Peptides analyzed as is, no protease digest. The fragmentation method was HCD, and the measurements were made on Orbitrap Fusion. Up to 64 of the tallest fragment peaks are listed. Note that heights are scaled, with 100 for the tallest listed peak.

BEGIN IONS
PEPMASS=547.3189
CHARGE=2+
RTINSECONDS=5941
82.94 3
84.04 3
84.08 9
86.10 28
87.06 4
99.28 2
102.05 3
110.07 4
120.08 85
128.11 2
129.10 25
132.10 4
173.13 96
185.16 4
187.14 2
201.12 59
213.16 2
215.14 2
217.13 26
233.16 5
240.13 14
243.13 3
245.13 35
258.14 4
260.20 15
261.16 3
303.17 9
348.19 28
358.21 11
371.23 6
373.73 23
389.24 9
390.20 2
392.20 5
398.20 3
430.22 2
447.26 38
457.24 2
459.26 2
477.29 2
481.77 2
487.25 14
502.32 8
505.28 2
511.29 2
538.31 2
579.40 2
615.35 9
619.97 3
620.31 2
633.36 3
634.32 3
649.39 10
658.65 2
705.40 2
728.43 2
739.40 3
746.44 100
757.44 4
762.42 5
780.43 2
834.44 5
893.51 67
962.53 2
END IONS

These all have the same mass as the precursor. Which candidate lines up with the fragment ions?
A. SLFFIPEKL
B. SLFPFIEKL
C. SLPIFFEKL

SLFPFIEKL, candidate B. b and y ions matched to peaks: 13 for A, 15 for B and 10 for C.

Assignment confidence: 0.99
Peak labels: 84.04 -> Imm-E-H2O, 84.08 -> Imm-K-NH3, 86.10 -> Imm-L/I, 102.05 -> Imm-E, 120.08 -> Imm-F, 132.10 -> y1, 173.13 -> a2, 201.12 -> b2, 215.14 -> internal-IE-CO, 217.13 -> internal-FP-CO, 233.16 -> internal-LF-CO, 240.13 -> internal-EK-H2O, 243.13 -> internal-IE, 245.13 -> internal-FP, 258.14 -> internal-EK, 260.20 -> y2, 261.16 -> internal-LF, 348.19 -> b3, 358.21 -> internal-LFP, 371.23 -> y3-H2O, 373.73 -> y6++, 389.24 -> y3, 390.20 -> internal-FIE, 392.20 -> internal-FPF, 447.26 -> y7++, 481.77 -> b8++, 487.25 -> internal-PFIE, 502.32 -> y4, 505.28 -> internal-LFPF, 538.31 -> precursor-H2O++, 615.35 -> internal-PFIEK, 649.39 -> y5, 705.40 -> b6, 728.43 -> y6-H2O, 746.44 -> y6, 834.44 -> b7, 893.51 -> y7, 962.53 -> b8